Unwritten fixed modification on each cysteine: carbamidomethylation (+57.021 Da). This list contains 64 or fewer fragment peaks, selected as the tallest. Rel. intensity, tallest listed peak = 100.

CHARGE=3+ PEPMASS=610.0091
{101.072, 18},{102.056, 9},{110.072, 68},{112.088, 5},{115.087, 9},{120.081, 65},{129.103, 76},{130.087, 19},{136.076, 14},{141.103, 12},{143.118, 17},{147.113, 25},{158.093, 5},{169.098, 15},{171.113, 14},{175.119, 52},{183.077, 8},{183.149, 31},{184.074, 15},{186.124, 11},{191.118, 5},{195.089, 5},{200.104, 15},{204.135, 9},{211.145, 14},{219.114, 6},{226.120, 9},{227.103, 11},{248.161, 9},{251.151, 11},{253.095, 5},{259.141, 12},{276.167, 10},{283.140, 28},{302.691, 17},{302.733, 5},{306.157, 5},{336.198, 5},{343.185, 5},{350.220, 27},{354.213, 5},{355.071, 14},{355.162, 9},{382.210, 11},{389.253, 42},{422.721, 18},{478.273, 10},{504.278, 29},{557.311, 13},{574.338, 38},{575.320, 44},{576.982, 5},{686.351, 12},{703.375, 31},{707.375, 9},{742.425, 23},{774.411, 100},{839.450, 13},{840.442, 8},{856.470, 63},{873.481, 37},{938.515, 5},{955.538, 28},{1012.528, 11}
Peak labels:
* 101.072 = imm. Q
* 112.088 = imm. R-NH3
* 120.081 = imm. F
* 143.118 = VA-CO internal
* 158.093 = y1-NH3
* 169.098 = b2-NH3
* 171.113 = VA internal
* 175.119 = y1
* 183.149 = LP-CO internal
* 186.124 = b2
* 200.104 = AQ internal
* 211.145 = LP internal
* 259.141 = y2-NH3
* 276.167 = y2
* 283.140 = PAN internal
* 336.198 = b6++
* 343.185 = y6-H2O++
* 382.210 = PANV internal
* 389.253 = y3
* 478.273 = b9++
* 504.278 = y4
* 557.311 = b5-NH3
* 574.338 = b5
* 575.320 = y5
* 686.351 = y6-NH3
* 703.375 = y6
* 742.425 = b7
* 774.411 = y7
* 839.450 = b8-NH3
* 856.470 = b8
* 873.481 = y8
* 938.515 = b9-NH3
* 955.538 = b9
What it could be: {"KGFQLPANVVAQADLTR": "very high"}
Modifications: none
Calculated mass: 1827.0003 Da
Mass error: +2.8 ppm
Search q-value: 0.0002
Protein: 60S ribosomal protein L4-A (NCU03757, Q1K7B7)
Species: Neurospora crassa
Neutral mass: 1827.005 Da
Residues whose order the peaks leave open: K1-G2, F3-L5

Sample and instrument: The sample was obtained from Neurospora crassa. Experimental condition: strain: FGSC 2489; genotype: wild type; medium: Vogel's salts, pre-grown on 2% sucrose; treatment: glucomannodextrins; dose: 2 mM; time: 2 minute; extract: IMAC phosphopeptide enrichment. Enzymatic digestion was performed using trypsin. For these measurements the instrument was Q Exactive.